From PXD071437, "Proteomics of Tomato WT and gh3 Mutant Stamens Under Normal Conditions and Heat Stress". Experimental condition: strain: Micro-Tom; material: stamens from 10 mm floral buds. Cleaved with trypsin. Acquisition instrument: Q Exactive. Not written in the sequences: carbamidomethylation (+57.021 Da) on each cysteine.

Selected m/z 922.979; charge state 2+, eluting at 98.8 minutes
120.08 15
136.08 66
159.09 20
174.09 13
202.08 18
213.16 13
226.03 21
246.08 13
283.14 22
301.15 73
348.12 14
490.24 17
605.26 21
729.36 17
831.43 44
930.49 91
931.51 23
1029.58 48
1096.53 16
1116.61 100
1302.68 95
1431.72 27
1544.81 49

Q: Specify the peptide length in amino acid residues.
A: Residue count: 16.

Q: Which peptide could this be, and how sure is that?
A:
  NSVLEWSVVLIDNSNR [very strong]

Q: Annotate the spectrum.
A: {"Imm-W": 159.09, "a(2)": 174.09, "b(2)": 202.08, "internal VL": 213.16, "b(3)-H2O": 283.14, "b(3)": 301.15, "y(4)": 490.24, "y(5)": 605.26, "b(6)": 729.36, "y(7)": 831.43, "y(8)": 930.49, "y(9)": 1029.58, "y(10)": 1116.61, "y(11)": 1302.68, "y(12)": 1431.72, "y(13)": 1544.81}

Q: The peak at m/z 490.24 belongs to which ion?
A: Ion: y(4). m/z: 490.24. Corresponds to the last 4 residues (NSNR), charge 1+.

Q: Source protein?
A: Coatomer subunit delta (LOC101258202, A0A3Q7IEV2), residues 449 to 464.

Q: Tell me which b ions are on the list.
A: b2, b3 and b6.

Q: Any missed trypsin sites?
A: Missed sites: 0.